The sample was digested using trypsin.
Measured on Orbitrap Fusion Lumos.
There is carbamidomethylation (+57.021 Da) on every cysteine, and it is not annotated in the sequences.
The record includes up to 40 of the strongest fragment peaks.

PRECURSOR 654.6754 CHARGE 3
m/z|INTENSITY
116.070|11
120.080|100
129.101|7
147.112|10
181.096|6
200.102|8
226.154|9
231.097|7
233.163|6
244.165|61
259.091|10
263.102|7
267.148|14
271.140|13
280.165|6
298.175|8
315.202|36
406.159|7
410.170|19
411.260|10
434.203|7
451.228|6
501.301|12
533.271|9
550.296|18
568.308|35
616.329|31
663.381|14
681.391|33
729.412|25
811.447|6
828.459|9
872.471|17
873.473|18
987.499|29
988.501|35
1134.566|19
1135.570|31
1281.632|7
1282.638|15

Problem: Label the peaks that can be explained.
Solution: 147.112 y1 +K | 244.165 y2 +P | 315.202 y3 +A | 872.471 y8 | 987.499 y9 +D | 1134.566 y10 +F | 1281.632 y11 +F | 200.102 b2 +QA | 271.140 b3 +A | 568.308 b6 +PTV | 681.391 b7 +I | 828.459 b8 +F | 129.101 y1-18 | 226.154 y2-18 | 298.175 y3-17 | 411.260 y4-17 | 451.228 b5-18 | 550.296 b6-18 | 663.381 b7-18 | 263.102 int. FD | 410.170 int. FFD | 120.080 Imm-F | 873.473 y8 M+1 | 988.501 y9 M+1

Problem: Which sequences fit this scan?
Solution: QAAPTVIFFDEIDSIAPK
Estimated probability: 99%

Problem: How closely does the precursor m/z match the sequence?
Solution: The calculated m/z is 654.6788, so the error is -5.2 ppm.